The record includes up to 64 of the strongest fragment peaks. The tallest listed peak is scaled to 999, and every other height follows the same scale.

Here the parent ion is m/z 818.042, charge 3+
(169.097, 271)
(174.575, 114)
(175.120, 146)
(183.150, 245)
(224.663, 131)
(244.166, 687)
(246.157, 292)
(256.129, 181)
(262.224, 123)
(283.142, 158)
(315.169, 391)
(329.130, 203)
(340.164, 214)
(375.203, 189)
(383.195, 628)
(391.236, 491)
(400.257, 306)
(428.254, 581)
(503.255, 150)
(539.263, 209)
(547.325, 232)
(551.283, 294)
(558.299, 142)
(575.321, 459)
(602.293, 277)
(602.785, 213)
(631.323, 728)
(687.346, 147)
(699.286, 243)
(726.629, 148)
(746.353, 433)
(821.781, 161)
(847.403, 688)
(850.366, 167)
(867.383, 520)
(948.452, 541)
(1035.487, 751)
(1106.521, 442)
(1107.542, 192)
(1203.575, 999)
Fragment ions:
mz,ion
175.12,y1
246.16,y2
375.20,y3
503.26,y4
631.32,y6
746.35,y7
847.40,y8
948.45,y9
1035.49,y10
1106.52,y11
1203.58,y12
602.29,y12(2+)
539.26,b6
699.29,b7
867.38,b9
850.37,b9-NH3
169.10,int PA
283.14,int QGP
329.13,int C[Carbamidomethyl]PA
340.16,int QGPG
383.20,int PLGD
Ranking: {"AQGPGQC[Carbamidomethyl]PAPLGDPASTTDGAQEAR": "99%"}
Chemical formula: C99H158N32O39S | Theoretical neutral mass: 2451.1085 Da | Share of listed intensity explained: 61% | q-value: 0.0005 | Protein match: Interferon-induced transmembrane protein 10 (IFITM10, A6NMD0) | Location: 29-53 | Protein's organism: Homo sapiens | Specificity: one end was not made by the enzyme | Order not shown by the fragments: A1-Q6, P8-A9, P10-D13, G20-A21

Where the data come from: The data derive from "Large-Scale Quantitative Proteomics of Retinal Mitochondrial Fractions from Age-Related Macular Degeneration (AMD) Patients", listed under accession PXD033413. organism=Homo sapiens. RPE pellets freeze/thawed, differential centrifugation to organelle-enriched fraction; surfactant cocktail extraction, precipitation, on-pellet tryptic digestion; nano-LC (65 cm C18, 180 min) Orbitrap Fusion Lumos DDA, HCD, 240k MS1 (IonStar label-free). Sample details: material: retinal pigment epithelium, organelle-enriched fraction; clinical group: early AMD (Minnesota Grading System stage 2). The digest was prepared with trypsin. Run on Orbitrap Fusion Lumos.